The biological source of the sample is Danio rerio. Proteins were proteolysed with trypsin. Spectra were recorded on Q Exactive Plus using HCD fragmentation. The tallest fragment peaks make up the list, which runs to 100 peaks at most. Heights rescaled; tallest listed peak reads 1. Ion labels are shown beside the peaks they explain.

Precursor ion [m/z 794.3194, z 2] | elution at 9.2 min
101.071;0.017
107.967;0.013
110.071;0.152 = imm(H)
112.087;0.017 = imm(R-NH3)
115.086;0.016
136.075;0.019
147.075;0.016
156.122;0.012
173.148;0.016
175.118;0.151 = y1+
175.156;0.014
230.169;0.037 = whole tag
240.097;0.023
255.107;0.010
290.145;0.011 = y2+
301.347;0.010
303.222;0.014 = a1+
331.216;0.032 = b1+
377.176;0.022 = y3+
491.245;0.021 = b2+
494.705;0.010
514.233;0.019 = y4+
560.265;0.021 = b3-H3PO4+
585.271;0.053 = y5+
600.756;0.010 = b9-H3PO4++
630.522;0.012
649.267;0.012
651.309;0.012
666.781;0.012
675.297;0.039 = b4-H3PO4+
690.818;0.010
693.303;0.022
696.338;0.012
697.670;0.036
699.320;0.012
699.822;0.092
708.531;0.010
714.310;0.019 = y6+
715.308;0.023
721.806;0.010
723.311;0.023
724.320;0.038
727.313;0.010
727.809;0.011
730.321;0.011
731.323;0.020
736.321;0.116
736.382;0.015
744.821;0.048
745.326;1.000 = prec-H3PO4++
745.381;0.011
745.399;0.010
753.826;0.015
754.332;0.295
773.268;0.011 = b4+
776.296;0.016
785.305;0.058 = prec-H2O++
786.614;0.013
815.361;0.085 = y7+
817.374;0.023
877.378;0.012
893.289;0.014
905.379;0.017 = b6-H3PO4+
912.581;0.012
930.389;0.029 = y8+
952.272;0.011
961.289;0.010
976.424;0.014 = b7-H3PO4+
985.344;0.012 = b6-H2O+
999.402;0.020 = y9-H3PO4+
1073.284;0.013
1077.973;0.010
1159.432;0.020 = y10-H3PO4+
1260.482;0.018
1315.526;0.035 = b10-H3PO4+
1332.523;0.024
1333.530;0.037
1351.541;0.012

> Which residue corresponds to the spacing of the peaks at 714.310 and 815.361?
The two peaks differ by 101.051; this matches threonine (T), residue mass 101.048.

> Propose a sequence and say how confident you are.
{"(+229.16)-TC(+57.02)S(+79.97)DTEAHSDR": 0.99}

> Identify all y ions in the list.
y1, y2, y3, y4, y5, y6, y7 and y8.

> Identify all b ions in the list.
b1, b2 and b4.

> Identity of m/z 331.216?
That's b1+ at m/z 331.216, in other words the first residue (T), charge 1+.